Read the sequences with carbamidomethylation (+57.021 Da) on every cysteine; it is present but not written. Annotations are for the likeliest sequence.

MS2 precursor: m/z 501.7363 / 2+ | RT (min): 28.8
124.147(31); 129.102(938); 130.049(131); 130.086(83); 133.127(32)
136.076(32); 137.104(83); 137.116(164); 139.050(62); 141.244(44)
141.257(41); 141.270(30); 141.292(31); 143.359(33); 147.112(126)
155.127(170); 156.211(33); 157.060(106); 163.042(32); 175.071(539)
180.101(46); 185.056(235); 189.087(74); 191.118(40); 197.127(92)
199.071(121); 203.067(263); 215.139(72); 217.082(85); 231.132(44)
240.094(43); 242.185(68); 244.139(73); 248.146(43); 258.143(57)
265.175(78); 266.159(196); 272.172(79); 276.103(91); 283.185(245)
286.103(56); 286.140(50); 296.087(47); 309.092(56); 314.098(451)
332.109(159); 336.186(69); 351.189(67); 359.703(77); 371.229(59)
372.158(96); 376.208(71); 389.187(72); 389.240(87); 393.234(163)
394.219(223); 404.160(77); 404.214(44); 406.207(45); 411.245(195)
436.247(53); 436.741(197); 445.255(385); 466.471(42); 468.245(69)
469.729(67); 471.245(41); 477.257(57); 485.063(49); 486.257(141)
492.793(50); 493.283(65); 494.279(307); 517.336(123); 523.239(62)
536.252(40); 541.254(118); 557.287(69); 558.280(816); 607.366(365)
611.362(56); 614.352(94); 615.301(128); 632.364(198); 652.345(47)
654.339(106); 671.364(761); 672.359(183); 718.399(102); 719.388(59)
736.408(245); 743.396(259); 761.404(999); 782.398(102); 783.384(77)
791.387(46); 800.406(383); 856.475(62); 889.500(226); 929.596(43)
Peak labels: [(137.116, "y1-H2O+"), (155.127, "y1+"), (175.071, "a2+"), (185.056, "b2-H2O+"), (203.067, "b2+"), (265.175, "y2-H2O+"), (266.159, "y2-NH3+"), (283.185, "y2+"), (314.098, "b3-H2O+"), (332.109, "b3+"), (336.186, "y5++"), (389.187, "internal IM[+15.9949]Q"), (393.234, "y3-H2O+"), (394.219, "y3-NH3+"), (404.160, "internal M[+15.9949]QQ"), (411.245, "y3+"), (494.279, "y4-CH4SO+"), (541.254, "y4-NH3+"), (558.280, "y4+"), (607.366, "y5-CH4SO+"), (654.339, "y5-NH3+"), (671.364, "y5+"), (736.408, "y6-CH4SO+"), (782.398, "y6-H2O+"), (783.384, "y6-NH3+"), (800.406, "y6+")]
Call: DSEIM[+15.9949]QQK[+8.0142], probability 99%
Chemical formula: C33[13C]6H67N9[15N]2O17S; Calculated monoisotopic mass: 1001.4579 Da; Precursor error: +0.1 ppm; Bond coverage: 6 of 7; Species: Homo sapiens; Measured neutral mass: 1001.458 Da; Residues the ladder does not order: D1-S2

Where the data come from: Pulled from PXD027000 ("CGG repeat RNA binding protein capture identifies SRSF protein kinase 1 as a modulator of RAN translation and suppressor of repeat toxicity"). Source species: Homo sapiens. The sample: strain: HEK293T; material: cells; extract: FLAG pull-down of PP7-tagged RNA. The peptides result from digestion with trypsin. The fragmentation method was HCD, and the measurements were made on Orbitrap Fusion.